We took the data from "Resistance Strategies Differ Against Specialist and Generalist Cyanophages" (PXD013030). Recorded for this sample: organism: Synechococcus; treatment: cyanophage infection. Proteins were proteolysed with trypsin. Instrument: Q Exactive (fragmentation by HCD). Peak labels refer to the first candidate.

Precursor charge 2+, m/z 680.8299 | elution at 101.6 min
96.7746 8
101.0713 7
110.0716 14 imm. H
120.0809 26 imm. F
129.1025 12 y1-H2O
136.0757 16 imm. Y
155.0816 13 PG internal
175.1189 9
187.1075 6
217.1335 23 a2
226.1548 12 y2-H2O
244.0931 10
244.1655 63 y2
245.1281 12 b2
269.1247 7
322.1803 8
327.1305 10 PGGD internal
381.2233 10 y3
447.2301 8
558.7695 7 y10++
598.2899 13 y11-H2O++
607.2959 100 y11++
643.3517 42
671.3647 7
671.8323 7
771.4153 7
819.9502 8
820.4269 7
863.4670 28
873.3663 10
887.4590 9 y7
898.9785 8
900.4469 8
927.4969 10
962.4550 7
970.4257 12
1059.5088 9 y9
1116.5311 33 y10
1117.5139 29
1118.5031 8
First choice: FPGGDTEYLHPK
Confidence in the match: firm, 99%
Modified residues: none
Precursor error: -0.5 ppm
Backbone bonds with an ion: 6 of 11
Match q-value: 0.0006
Termini: one end was not made by the enzyme